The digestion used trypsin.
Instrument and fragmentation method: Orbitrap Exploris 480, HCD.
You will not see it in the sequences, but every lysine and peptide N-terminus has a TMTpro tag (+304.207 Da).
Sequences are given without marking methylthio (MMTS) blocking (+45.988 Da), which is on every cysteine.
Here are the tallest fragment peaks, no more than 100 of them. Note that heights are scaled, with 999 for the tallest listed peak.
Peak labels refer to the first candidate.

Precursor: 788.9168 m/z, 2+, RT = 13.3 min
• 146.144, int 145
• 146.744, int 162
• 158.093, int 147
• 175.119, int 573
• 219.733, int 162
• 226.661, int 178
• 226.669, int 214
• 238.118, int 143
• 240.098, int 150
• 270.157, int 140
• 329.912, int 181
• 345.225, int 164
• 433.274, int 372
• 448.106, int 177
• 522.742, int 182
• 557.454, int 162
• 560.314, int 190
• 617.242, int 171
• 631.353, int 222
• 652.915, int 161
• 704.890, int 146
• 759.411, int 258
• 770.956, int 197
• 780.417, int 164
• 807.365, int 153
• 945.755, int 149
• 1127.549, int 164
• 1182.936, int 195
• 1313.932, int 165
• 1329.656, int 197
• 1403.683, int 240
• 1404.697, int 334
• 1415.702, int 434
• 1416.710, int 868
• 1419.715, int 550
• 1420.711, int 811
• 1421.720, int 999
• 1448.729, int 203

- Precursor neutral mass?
  1575.819 Da, from (m/z − 1.00728) × 2.

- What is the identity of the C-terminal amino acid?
  Arginine, R.

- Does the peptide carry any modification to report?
  The answer is no.

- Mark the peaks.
  175.12: y1, 345.23: y3, 560.31: y5, 631.35: y6, 759.41: y7, 433.27: b1, 158.09: y1-NH3, 1127.55: y10-NH3, 780.42: precursor-NH3++

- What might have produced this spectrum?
  #1 QQQEQASQGLR [confident, 99%]

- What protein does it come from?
  Nuclear mitotic apparatus protein 1 (NUMA1, Q14980), residues 540 to 550.

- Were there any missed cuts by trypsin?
  No.

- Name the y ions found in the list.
  y1, y3, y5, y6 and y7.

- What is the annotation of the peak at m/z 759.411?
  At m/z 759.411: y7, corresponding to the last 7 residues (QASQGLR), charge 1+.